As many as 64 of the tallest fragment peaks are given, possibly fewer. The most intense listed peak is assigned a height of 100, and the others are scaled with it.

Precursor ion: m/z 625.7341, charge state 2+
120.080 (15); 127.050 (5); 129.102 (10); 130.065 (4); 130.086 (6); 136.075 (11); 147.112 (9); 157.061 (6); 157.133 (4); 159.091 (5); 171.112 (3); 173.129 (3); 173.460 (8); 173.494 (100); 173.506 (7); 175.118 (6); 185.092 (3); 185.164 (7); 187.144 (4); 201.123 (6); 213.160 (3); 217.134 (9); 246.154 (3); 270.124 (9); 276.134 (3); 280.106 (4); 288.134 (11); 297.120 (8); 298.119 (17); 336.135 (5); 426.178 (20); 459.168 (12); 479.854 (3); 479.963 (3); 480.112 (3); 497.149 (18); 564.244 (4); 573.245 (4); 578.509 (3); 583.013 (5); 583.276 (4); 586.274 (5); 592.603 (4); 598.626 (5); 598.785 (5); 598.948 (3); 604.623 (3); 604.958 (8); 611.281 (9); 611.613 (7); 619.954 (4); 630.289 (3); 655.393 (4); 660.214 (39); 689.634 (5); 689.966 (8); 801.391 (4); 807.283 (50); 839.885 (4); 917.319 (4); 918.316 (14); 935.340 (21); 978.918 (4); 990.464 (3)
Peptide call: EWQFYC(cm)C(cm)R, 99%
Precursor error: +0.3 ppm | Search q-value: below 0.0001 | Neutral mass: 1249.454 Da
Labelled peaks:
mz,ion
175.118,y1 +R
336.135,y2 +C(cm)
497.149,y3 +C(cm)
660.214,y4 +Y
807.283,y5 +F
935.340,y6 +Q
918.316,y6-17
298.119,b2-18
426.178,b3-18
573.245,b4-18
288.134,a2
276.134,internal-QF
120.080,imm F
136.075,imm Y
159.091,imm W

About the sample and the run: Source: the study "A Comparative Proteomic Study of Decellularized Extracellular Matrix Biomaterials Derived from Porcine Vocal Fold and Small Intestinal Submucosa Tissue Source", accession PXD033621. Species: Sus scrofa. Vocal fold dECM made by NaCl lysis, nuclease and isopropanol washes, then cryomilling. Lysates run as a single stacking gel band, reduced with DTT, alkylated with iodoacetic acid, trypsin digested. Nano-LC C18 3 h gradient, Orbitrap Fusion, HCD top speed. The peptides come from proteins digested with trypsin. Spectra were acquired on Orbitrap Fusion.